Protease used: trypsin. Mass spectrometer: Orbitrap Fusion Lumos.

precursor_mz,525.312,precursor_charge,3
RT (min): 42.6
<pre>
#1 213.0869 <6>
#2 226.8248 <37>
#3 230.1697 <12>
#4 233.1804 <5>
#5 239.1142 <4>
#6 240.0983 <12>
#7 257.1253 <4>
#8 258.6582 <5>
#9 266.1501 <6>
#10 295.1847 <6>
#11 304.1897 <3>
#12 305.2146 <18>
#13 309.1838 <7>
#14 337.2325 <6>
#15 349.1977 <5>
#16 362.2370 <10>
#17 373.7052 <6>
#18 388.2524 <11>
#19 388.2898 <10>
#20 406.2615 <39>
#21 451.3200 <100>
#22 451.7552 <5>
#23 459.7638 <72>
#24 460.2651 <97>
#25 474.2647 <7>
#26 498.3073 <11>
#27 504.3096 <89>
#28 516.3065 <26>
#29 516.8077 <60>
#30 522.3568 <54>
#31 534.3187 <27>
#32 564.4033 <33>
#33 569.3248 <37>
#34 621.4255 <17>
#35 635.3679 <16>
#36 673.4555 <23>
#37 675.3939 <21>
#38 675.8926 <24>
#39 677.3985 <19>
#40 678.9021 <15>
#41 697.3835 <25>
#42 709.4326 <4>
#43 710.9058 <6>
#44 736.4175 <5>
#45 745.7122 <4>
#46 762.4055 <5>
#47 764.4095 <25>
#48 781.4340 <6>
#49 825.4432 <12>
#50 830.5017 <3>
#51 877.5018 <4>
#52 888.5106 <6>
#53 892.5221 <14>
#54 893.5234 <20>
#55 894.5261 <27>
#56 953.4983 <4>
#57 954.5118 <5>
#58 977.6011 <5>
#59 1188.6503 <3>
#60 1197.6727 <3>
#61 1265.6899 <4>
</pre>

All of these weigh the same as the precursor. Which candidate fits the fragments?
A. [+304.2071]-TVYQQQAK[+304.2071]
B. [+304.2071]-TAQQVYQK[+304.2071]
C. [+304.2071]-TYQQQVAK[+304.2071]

Pick C, [+304.2071]-TYQQQVAK[+304.2071]. Count the b and y ions that match: 3 for A, 2 for B and 8 for C.

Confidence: 0.99
Explained peaks:
305.2146 → cleaved tag
406.2615 → b1
451.3200 → y1
522.3568 → y2
569.3248 → b2
621.4255 → y3
697.3835 → b3
825.4432 → b4
953.4983 → b5